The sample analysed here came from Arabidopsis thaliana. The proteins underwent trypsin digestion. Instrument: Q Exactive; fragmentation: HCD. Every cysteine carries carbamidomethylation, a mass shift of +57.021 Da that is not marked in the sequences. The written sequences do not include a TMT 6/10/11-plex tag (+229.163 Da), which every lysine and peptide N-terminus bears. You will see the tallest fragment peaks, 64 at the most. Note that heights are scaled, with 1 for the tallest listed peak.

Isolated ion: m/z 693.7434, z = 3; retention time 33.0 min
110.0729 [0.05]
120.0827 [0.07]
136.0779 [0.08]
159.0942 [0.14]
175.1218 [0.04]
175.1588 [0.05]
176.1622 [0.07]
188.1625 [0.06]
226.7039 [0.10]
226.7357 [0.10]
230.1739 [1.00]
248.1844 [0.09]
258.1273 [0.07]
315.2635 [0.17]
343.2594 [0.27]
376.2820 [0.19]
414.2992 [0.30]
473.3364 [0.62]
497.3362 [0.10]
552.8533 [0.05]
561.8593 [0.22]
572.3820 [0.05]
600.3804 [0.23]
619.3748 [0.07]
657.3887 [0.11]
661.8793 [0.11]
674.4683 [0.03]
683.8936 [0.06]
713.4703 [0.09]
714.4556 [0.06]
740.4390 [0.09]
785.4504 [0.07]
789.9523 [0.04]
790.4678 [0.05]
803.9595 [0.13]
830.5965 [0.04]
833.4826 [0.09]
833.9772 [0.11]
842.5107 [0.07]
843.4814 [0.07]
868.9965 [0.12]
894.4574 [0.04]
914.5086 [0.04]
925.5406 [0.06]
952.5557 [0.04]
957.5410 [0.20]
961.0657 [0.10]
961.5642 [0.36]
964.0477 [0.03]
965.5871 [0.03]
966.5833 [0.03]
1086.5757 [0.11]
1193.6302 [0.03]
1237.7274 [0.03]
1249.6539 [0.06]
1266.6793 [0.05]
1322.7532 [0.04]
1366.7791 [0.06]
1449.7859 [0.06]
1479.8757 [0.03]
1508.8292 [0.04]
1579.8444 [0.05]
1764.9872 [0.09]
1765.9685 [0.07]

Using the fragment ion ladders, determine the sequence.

Precursor m/z 693.7434 at 3+ works out to 2078.208 Da neutral mass.

y-ion ladder, read starting at the C-terminus, from H2O plus a proton (19.018):
y1 376.2820: +357.2642 = K(+229.16)
y2 473.3364: +97.0544 = P
y3 830.5965: +357.2601 = K(+229.16)
y? 1237.7274: +407.1309 = a gap, left open
y? 1366.7791: +129.0517 = E
y? 1479.8757: +113.0966 = L/I
Gap between the last y ion and the whole peptide (MH+): 599.34 = a gap, left open

b series, N-terminal residue first, counted from a proton (1.007):
b1 343.2594: +342.2521 = L/I with the terminal +229.16
b2 414.2992: +71.0398 = A
b3 600.3804: +186.0812 = W
b4 713.4703: +113.0899 = L/I
b5 842.5107: +129.0404 = E
b6 957.5410: +115.0303 = D
b7 1086.5757: +129.0347 = E
b8 1249.6539: +163.0782 = Y
(MH+ - H2O) less the final b ion: 811.55 = a gap, left open

For the matched peptide, LAWIEDEYKPK, the calculated mass is 2078.202 Da. The steps do not tell L from I, so the letters chosen there are not shown by the ladders.

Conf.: 0.90
Explained peaks:
- y1, 376.2820
- y2, 473.3364
- y3, 830.5965
- y4^2, 497.3362
- y5^2, 561.8593
- y6, 1237.7274
- y6^2, 619.3748
- y7, 1366.7791
- y7^2, 683.8936
- y8, 1479.8757
- y8^2, 740.4390
- y9^2, 833.4826
- y10^2, 868.9965
- b1, 343.2594
- b2, 414.2992
- b3, 600.3804
- b4, 713.4703
- b5, 842.5107
- b6, 957.5410
- b7, 1086.5757
- b8, 1249.6539
- b9^2, 803.9595
- y5-H2O^2, 552.8533
- b10-H2O^2, 843.4814
- a1, 315.2635
- a3, 572.3820
- int(AW), 258.1273
- Y immonium, 136.0779
- W immonium, 159.0942
- intact tag, 230.1739
- y9^2 iso1, 833.9772